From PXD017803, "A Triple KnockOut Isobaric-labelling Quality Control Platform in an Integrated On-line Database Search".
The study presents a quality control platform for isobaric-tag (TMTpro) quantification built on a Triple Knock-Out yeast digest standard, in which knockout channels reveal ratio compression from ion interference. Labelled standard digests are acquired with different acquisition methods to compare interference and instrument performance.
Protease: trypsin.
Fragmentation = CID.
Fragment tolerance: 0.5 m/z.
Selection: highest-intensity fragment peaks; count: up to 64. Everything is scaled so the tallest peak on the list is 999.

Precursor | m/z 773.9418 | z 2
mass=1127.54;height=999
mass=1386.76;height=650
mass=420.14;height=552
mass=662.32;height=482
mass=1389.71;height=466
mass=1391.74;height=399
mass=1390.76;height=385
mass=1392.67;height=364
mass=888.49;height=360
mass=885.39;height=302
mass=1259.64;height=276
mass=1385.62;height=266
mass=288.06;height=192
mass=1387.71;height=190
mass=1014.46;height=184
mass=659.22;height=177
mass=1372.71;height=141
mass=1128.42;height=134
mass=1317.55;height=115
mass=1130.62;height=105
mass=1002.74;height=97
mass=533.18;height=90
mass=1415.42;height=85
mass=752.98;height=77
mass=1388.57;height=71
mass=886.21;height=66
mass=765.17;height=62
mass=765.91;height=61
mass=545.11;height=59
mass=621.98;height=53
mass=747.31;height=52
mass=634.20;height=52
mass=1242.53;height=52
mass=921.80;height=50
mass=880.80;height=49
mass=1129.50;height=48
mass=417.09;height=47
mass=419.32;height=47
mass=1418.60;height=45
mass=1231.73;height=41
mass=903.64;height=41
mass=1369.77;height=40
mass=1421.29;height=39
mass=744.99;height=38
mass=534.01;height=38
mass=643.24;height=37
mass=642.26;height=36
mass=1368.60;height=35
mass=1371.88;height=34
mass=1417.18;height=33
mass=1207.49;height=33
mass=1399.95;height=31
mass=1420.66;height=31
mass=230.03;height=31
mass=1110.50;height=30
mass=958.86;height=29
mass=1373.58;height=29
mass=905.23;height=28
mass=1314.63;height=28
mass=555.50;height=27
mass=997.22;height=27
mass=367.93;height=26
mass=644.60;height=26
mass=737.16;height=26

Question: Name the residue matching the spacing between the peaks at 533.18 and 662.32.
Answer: Spacing 129.14 -> glutamate (E), residue mass 129.04.

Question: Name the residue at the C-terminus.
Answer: That is arginine (R).

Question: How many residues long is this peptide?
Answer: 10 residues in total.

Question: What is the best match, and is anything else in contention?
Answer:
1. [iTRAQ8plex]-DLEIINQELR, probability 0.99

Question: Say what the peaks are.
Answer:
288.06	y2
417.09	y3
420.14	b1
533.18	b2
534.01	b2 M+1
545.11	y4
634.20	a3
642.26	y5-17
659.22	y5
662.32	b3
747.31	a4
885.39	y7
886.21	y7 M+1
888.49	b5
1014.46	y8
1110.50	y9-17
1127.54	y9
1128.42	y9 M+1
1130.62	b7
1242.53	b8-17
1259.64	b8
1372.71	b9
1373.58	b9 M+1